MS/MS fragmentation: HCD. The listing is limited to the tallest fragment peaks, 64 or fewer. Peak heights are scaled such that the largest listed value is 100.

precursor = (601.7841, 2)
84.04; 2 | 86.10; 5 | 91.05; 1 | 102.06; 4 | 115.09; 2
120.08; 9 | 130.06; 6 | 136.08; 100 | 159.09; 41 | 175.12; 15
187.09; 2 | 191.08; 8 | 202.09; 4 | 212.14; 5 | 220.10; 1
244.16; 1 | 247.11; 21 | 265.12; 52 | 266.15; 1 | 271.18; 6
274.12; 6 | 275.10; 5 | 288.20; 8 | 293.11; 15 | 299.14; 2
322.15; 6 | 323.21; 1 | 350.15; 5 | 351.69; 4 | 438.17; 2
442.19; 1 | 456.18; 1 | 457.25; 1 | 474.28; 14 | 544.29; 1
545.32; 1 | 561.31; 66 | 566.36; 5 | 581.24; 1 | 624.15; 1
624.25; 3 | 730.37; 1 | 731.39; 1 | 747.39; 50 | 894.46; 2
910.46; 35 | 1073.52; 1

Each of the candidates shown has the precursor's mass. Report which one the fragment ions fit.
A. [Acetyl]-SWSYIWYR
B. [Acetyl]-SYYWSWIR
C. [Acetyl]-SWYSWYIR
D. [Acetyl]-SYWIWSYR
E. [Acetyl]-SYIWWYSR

[Acetyl]-SYYWSWIR (B).

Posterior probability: 99%
Marked peaks:
175.12 → y(1)+
288.20 → y(2)+
474.28 → y(3)+
561.31 → y(4)+
747.39 → y(5)+
910.46 → y(6)+
1073.52 → y(7)+
293.11 → b(2)+
456.18 → b(3)+
271.18 → y(2)-NH3+
457.25 → y(3)-NH3+
544.29 → y(4)-NH3+
730.37 → y(5)-NH3+
275.10 → b(2)-H2O+
438.17 → b(3)-H2O+
624.25 → b(4)-H2O+
102.06 → a(1)+
265.12 → a(2)+
274.12 → internal WS
322.15 → internal YW-CO
350.15 → internal YW
86.10 → immonium L/I
136.08 → immonium Y
159.09 → immonium W